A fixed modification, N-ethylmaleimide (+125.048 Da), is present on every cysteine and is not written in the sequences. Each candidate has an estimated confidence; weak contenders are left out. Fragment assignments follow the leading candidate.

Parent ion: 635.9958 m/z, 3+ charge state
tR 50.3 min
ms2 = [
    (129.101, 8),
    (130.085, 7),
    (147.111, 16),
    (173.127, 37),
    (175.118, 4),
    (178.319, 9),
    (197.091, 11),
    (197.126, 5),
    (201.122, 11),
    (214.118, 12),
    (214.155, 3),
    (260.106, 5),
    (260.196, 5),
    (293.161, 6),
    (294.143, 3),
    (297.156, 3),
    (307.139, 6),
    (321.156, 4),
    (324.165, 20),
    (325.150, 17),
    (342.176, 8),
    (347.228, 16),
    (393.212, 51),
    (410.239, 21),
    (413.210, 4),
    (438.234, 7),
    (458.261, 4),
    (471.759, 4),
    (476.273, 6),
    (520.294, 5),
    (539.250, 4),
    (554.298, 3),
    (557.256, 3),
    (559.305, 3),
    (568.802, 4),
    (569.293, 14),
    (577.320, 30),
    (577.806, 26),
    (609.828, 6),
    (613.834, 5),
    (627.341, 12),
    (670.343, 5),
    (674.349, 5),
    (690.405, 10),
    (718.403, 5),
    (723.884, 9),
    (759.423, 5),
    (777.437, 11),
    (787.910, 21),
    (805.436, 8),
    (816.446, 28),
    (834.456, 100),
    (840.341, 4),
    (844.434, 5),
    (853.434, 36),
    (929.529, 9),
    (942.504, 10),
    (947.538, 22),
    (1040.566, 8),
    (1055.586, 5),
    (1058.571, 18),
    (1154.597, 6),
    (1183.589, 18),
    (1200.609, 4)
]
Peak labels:
y1 175.118
y6 718.403
y7 805.436
y8 942.504
y8++ 471.759
y9 1055.586
y10++ 609.828
y11++ 674.349
y12++ 723.884
y14++ 787.910
y15++ 853.434
y15+++ 569.293
b2 201.122
y15-H2O++ 844.434
a2 173.127
int. MGA 260.106
Proposed peptides:
#1 TVMGAVEYLHSHGIVHR 99%
PTMs: none; Molecular formula: C84H132N26O23S; Theoretical neutral mass: 1904.9679 Da; Error: -1.2 ppm; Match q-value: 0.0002; Measured neutral mass: 1904.966 Da; Order not shown by the fragments: T1-V2, G4-A5, H12-H16

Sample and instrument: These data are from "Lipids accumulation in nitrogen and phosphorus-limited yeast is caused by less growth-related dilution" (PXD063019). The study's record names Yarrowia lipolytica and Rhodotorula toruloides. Experimental condition: strain: IFO0880; material: cells; method: label-free data-dependent acquisition, Orbitrap Fusion Lumos. Digestion protease: trypsin. MS/MS fragmentation: HCD.